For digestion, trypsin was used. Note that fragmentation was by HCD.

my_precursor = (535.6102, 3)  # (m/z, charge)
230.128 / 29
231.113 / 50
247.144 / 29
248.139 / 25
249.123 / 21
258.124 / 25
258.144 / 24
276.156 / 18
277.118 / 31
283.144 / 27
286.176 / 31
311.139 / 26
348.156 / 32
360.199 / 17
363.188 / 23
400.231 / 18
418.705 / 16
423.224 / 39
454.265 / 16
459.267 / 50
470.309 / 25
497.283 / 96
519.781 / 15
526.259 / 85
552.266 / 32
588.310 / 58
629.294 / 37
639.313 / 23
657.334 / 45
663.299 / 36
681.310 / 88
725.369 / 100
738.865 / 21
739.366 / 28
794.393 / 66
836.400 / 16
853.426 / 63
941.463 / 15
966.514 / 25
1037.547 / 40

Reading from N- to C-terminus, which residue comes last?
Arginine, R.

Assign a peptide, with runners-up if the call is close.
{"KYFEAIQHEVNAR": "99%"}

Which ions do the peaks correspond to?
360.20	y3
459.27	y4
588.31	y5
725.37	y6
363.19	y6^2
853.43	y7
966.51	y8
1037.55	y9
657.33	y11^2
738.87	y12^2
639.31	b5
836.40	y7-17
418.71	y7-17^2
348.16	internal FEA
739.37	y12^2 13C
Another precursor seems to contribute: QFIEEFEK (2+, m/z 535.26): y2 276.16, y3 423.22, y4 552.27, y5 681.31, y6 794.39, y7 941.46